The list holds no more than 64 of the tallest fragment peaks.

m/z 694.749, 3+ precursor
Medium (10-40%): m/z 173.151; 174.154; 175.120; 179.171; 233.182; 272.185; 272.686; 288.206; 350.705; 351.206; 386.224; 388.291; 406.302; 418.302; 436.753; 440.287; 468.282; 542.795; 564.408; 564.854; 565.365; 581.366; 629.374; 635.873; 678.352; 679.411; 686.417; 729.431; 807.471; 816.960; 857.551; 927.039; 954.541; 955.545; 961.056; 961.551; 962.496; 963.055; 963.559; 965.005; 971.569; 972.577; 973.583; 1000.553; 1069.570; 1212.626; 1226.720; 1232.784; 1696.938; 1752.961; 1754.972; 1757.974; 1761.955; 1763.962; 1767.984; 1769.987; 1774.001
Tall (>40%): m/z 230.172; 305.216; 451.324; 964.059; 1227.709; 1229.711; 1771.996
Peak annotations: 451.324 [y1 +K(+304.21)], 565.365 [y2 +N], 679.411 [y3 +N], 807.471 [y4 +Q], 954.541 [y5 +F], 1069.570 [y6 +D], 468.282 [b1 +(+304.21)-Y], 581.366 [b2 +L], 564.854 [b4^2 +K(+304.21)D], 440.287 [a1], 305.216 [cleaved tag], 955.545 [y5 isotope]
Peptide candidates: {"(+304.21)-YLK(+304.21)DFQNNK(+304.21)": 0.99}
Formula: C77[13C]21H155N17[15N]6O25; Calculated mass: 2081.2091 Da; Matched intensity: 24%; Bond coverage: 8 of 8; Protein: Kinesin-like protein KIF1B (Kif1b, Q60575); Residues: 408-416; Residues the ladder does not order: none

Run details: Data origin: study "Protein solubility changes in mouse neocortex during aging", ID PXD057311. The material is from Mus musculus. Sample conditions: run type: fraction series; material: neocortex; fraction: basic pH fraction 30. enzyme=trypsin. Spectra from Orbitrap Exploris 480, fragmentation method HCD.